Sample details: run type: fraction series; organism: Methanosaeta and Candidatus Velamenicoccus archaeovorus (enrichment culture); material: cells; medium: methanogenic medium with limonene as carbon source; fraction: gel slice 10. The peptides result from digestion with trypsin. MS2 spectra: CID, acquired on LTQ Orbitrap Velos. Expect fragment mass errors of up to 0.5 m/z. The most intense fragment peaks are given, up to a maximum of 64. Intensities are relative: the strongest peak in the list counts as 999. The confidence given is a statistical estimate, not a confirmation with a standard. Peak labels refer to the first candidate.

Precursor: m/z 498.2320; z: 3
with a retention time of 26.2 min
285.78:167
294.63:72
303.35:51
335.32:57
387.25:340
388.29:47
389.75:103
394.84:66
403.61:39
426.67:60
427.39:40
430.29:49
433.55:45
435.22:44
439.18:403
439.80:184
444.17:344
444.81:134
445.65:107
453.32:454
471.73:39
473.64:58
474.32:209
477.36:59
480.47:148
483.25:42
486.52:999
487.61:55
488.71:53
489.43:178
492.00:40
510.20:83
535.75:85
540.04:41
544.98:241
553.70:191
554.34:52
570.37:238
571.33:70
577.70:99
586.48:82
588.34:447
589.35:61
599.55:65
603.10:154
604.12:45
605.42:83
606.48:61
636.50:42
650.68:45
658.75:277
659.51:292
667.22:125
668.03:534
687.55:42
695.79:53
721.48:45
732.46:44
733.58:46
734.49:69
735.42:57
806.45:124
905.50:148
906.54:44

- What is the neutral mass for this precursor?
  From (m/z − 1.00728) × 3 we get 1491.674 Da.

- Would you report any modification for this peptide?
  No, nothing to report.

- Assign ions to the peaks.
  387.25 (y3); 388.29 (y3 13C); 453.32 (b8²⁺); 474.32 (y4); 510.20 (b9²⁺); 544.98 (b10-H2O²⁺); 553.70 (b10²⁺); 570.37 (y5-H2O); 586.48 (y10²⁺); 588.34 (y5); 589.35 (y5 13C); 668.03 (y11²⁺); 687.55 (y6); 806.45 (b7); 905.50 (b8); 906.54 (b8 13C)

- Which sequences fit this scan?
  GTYAHEFVNSPDR (0.99)

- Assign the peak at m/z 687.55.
  At m/z 687.55: y6, corresponding to the last 6 residues (VNSPDR), charge 1+.

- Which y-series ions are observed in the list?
  y3, y4, y5, y6, y10 and y11.

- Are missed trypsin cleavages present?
  Count: 0.

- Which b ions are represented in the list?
  b7, b8, b9 and b10.